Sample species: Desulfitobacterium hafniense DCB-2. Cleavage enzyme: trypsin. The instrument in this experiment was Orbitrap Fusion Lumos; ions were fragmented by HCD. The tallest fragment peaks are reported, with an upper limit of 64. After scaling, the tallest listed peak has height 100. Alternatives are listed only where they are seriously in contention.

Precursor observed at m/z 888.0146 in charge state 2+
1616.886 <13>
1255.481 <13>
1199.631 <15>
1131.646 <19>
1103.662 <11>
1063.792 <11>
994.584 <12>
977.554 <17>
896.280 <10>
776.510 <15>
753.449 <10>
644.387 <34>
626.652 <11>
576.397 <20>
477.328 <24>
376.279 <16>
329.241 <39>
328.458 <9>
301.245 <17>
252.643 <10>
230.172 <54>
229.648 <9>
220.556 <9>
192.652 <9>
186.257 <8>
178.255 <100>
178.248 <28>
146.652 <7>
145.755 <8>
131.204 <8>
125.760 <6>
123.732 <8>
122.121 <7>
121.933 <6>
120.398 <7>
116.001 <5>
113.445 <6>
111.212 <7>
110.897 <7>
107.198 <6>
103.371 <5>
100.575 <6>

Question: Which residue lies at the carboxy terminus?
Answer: Residue: lysine (K).

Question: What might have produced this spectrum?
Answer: [TMT6plex]-VLSDHW[Dioxidation]TVVTK[TMT6plex], strong

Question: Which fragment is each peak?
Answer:
- 230.172: intact tag
- 301.245: a1
- 329.241: b1
- 376.279: y1
- 477.328: y2
- 576.397: y3
- 644.387: b4
- 776.510: y5
- 977.554: y6-NH3
- 994.584: y6
- 1131.646: y7
- 1199.631: b8

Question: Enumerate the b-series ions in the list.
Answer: b1, b4 and b8.